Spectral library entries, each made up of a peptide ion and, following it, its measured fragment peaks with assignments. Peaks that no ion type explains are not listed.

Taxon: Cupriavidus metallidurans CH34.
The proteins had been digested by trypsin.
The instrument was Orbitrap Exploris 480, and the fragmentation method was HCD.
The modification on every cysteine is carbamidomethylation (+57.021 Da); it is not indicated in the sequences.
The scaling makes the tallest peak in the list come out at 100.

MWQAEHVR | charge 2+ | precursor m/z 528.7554
110.071 21 imm H
159.091 39 imm W
175.119 41 y1
200.104 6 int(QA)
237.134 4 int(HV)
274.188 8 y2
290.132 91 a2
315.147 6 int(WQ)
318.126 20 b2
361.191 9 y6-H2O²⁺
361.684 15 y6-NH3²⁺
394.219 7 y3-NH3
411.247 23 y3
437.217 4 int(AEHV)
454.723 21 y7-NH3²⁺
463.238 6 y7²⁺
540.289 22 y4
594.293 7 y5-NH3
611.324 68 y5
721.372 17 y6-H2O
722.361 23 y6-NH3
739.386 100 y6
925.462 26 y7
Confidence in the match: 0.99

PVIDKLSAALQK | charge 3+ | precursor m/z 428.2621
147.113 28 y1
157.133 6 int(AL-CO)
159.076 11 int(SA)
169.133 100 a2
173.129 8 int(LS-CO)
183.114 5 int(LS-H2O)
185.130 5 int(AL)
185.165 21 int(VI-CO)
197.128 65 b2
201.124 12 int(LS)
213.159 8 int(VI)
229.119 7 int(ID)
230.114 24 int(SAA)
242.150 12 int(LQ)
244.127 22 int(DK)
256.168 4 int(AAL)
257.161 13 y2-H2O
258.143 28 y2-NH3
268.167 6 b5-H2O²⁺
275.171 22 y2
310.212 9 b3
324.708 5 b6-H2O²⁺
343.198 13 int(LSAA)
357.212 13 y7-NH3²⁺
388.255 15 y3
425.241 14 b4
459.290 16 y4
470.296 9 int(IDKL)
487.286 7 y9²⁺
530.333 15 y5
543.837 5 y10²⁺
553.334 10 b5
600.345 6 y6-NH3
617.362 50 y6
713.420 5 y7-NH3
730.443 21 y7
858.533 9 y8
973.573 13 y9
Confidence in the match: 0.99

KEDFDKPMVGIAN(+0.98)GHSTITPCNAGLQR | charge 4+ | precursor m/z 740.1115
229.100 15 int(PM)
230.097 8 int(PC-CO)
240.133 13 b2-H2O
242.151 6 int(LQ)
258.091 10 int(PC)
258.144 6 b2
303.178 8 y2
373.171 7 b3
458.228 39 y8²⁺
473.283 25 y4
496.229 8 b8²⁺
544.319 26 y5
545.762 8 b9²⁺
547.598 17 b15³⁺
576.605 8 b16³⁺
635.267 15 b5
641.324 6 y6-NH3
658.358 26 y6
763.359 27 b6
818.395 20 y7
898.424 10 y8-NH3
905.932 8 y17²⁺
906.427 11 b17-NH3²⁺
915.447 100 y8
1016.488 30 y9
1129.566 10 y10
1230.613 15 y11
1317.643 14 y12
Confidence in the match: 0.90